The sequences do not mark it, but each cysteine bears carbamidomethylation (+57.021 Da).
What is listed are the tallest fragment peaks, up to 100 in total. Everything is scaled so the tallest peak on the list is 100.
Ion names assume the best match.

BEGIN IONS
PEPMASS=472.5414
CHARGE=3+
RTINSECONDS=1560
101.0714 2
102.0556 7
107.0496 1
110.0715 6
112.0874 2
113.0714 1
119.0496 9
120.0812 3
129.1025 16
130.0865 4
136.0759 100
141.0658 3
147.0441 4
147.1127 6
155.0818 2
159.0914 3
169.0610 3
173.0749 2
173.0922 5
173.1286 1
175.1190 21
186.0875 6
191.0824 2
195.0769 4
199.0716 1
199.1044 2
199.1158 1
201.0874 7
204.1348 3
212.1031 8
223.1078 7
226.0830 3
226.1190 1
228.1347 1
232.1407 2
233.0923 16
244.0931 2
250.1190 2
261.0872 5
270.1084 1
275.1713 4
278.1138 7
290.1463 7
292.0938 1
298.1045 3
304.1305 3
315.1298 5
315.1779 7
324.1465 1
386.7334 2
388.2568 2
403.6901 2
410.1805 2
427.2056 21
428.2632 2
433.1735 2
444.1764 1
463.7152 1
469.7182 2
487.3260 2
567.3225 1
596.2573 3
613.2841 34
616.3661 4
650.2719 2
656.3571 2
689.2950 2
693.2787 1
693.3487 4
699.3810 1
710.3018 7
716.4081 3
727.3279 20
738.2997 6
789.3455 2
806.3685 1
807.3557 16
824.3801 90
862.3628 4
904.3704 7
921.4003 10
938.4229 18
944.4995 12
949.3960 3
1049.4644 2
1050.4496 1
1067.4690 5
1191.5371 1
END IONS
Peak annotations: 175.12 y1, 290.15 y2, 427.21 y3, 613.28 y4, 727.33 y5, 824.38 y6, 938.42 y7, 469.72 y7^2, 1067.47 y8, 278.11 b2, 689.30 b6, 410.18 y3-NH3, 596.26 y4-NH3, 710.30 y5-NH3, 806.37 y6-H2O, 807.36 y6-NH3, 403.69 y6-H2O^2, 921.40 y7-NH3, 1049.46 y8-H2O, 1050.45 y8-NH3, 261.09 b2-NH3, 250.12 a2, 173.09 internal-AE-CO, 186.09 internal-NA, 201.09 internal-AE, 212.10 internal-NP, 226.08 internal-EN-H2O, 244.09 internal-EN, 315.13 internal-NAE, 324.15 internal-WH, 650.27 internal-PNWHD, 102.06 E immonium, 110.07 H immonium, 112.09 R-NH3 immonium, 136.08 Y immonium, 159.09 W immonium
Putative IDs:
#1 YNAENPNWHDR [near certain]
Modified residues: none | Formula: C61H82N20O20 | Calculated monoisotopic mass: 1414.6014 Da | Share of listed intensity explained: 70% | Precursor neutral mass: 1414.602 Da

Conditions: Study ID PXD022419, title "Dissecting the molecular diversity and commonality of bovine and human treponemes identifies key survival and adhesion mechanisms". Conditions of this sample: organism: Treponema phagedenis; material: cell pellet. Enzyme: trypsin. The instrument used was Q Exactive.